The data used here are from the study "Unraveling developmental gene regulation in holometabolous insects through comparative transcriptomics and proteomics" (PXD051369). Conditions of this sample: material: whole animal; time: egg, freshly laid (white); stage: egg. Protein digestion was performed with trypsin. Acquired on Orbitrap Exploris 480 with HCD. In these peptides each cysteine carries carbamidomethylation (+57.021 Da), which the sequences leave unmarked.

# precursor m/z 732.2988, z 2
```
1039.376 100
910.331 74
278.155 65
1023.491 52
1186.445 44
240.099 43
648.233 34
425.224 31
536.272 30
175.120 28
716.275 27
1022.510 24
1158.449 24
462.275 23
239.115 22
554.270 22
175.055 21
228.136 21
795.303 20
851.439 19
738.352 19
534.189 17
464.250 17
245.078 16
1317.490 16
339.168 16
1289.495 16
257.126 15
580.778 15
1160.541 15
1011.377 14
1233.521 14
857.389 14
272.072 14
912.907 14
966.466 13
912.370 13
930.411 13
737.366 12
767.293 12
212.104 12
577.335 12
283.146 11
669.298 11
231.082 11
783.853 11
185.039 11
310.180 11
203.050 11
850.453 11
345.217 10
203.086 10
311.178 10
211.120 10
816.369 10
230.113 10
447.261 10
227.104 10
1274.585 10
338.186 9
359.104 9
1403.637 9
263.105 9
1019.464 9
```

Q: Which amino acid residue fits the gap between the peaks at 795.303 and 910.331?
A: That is a gap of 115.028, so it matches aspartate (D) (residue mass 115.027).

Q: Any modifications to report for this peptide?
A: Yes, it carries oxidation on M1 and dehydration on T2.

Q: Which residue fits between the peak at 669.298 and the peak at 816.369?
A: The step is 147.071; phenylalanine (F) has residue mass 147.068 and matches it.

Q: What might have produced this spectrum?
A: M[Oxidation]T[Dehydrated]SSENFDEFMK
Match confidence: 0.90

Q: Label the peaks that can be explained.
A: y2 278.155, y3 425.224, y4 554.270, y5 669.298, y6 816.369, y7 930.411, y10 1233.521, b2 231.082, b5 534.189, b6 648.233, b7 795.303, b8 910.331, b9 1039.376, b10 1186.445, b11 1317.490, a2 203.086, a9 1011.377, a10 1158.449, a11 1289.495

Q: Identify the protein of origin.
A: Fatty acid-binding protein, muscle (BmFABP1, Q2QEH2), residues 10 to 21.

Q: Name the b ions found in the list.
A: b2, b5, b6, b7, b8, b9, b10 and b11.